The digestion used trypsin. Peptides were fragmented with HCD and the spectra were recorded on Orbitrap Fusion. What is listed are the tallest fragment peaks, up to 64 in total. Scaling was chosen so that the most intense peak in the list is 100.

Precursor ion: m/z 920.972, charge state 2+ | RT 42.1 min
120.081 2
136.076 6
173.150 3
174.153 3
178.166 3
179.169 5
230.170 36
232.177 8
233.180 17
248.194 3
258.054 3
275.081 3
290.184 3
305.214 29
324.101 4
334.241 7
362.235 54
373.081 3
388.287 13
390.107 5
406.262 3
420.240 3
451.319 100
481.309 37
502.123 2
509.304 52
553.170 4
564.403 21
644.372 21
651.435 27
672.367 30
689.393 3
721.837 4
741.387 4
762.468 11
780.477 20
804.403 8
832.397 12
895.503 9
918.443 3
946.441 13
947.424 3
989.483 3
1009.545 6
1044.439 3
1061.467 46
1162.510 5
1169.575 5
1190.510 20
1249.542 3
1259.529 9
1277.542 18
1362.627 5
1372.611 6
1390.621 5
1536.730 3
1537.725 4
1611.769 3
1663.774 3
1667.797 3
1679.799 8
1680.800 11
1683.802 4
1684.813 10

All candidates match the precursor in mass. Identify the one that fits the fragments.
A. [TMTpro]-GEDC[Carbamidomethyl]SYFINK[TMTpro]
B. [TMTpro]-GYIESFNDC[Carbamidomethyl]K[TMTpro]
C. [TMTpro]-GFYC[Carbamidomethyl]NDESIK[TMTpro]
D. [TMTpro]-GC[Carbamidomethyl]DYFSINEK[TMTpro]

[TMTpro]-GFYC[Carbamidomethyl]NDESIK[TMTpro], option C.

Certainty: 99%
Peak assignments: 120.081 immonium F, 136.076 immonium Y, 275.081 int C[Carbamidomethyl]N, 305.214 intact tag, 324.101 int YC[Carbamidomethyl], 334.241 a1, 362.235 b1, 390.107 int C[Carbamidomethyl]ND, 451.319 y1, 481.309 a2, 509.304 b2, 553.170 int YC[Carbamidomethyl]ND, 564.403 y2, 644.372 a3, 651.435 y3, 672.367 b3, 762.468 y4-H2O, 780.477 y4, 804.403 a4, 832.397 b4, 895.503 y5, 918.443 a5, 946.441 b5, 1009.545 y6, 1044.439 b6-NH3, 1061.467 b6, 1162.510 a7, 1169.575 y7, 1190.510 b7, 1249.542 a8, 1259.529 b8-H2O, 1277.542 b8, 1362.627 a9, 1372.611 b9-H2O, 1390.621 b9